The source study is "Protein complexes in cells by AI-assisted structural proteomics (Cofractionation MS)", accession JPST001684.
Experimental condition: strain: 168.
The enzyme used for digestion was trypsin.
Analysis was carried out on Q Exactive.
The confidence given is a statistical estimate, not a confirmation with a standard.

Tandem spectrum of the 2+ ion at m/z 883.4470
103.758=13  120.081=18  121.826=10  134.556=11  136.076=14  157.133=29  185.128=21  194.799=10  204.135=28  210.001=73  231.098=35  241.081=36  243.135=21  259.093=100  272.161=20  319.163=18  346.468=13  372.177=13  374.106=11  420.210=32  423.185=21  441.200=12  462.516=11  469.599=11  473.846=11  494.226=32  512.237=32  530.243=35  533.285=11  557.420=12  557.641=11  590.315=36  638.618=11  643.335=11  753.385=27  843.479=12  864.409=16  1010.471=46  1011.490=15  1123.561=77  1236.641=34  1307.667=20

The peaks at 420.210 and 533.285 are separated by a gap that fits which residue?
The separation is 113.075, consistent with leucine or isoleucine (L/I) at residue mass 113.084.

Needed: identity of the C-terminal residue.
K = lysine.

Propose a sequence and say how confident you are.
{"EEISALIEQYGLTDGK": 0.99}

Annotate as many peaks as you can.
136.076 [Imm-Y], 157.133 [int AL-CO], 185.128 [int AL], 204.135 [y2], 231.098 [a2], 241.081 [b2-H2O], 243.135 [int EI], 259.093 [b2], 272.161 [int ISA], 319.163 [y3], 372.177 [b3], 420.210 [y4], 441.200 [b4-H2O], 512.237 [b5-H2O], 530.243 [b5], 533.285 [y5], 590.315 [y6], 643.335 [b6], 753.385 [y7], 864.409 [y8-NH3], 1010.471 [y9], 1123.561 [y10], 1236.641 [y11], 1307.667 [y12]

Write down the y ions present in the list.
y2, y3, y4, y5, y6, y7, y9, y10, y11 and y12.

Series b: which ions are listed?
b2, b3, b5 and b6.